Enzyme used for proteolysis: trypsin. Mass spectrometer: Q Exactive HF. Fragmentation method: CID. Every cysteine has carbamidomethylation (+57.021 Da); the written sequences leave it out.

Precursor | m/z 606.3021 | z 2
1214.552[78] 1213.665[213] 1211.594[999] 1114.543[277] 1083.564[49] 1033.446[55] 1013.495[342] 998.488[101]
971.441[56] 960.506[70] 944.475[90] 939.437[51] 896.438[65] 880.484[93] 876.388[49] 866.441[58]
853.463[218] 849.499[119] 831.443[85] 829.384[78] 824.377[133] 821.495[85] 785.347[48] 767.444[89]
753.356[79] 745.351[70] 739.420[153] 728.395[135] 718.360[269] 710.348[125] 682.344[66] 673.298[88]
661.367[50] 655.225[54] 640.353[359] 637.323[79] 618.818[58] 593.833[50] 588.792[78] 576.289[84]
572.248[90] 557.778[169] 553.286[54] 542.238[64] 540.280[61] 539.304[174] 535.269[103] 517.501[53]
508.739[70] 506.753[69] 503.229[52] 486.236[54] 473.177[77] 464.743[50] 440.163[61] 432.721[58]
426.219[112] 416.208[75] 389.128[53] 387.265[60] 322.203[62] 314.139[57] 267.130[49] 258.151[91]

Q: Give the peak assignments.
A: y_3+ at 426.219 | b_4+ at 473.177 | y_4+ at 539.304 | y_9++ at 557.778 | b_5+ at 572.248 | y_5+ at 640.353 | b_6+ at 673.298 | y_6+ at 739.420 | y_7+ at 853.463 | y_8+ at 1013.495 | y_9+ at 1114.543 | precursor+ at 1211.594

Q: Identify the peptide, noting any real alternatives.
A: PTCNVTIHNR
Conf.: confident, 99%
Could also be: none

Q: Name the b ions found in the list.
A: b4, b5 and b6.

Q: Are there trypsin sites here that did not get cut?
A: It has none.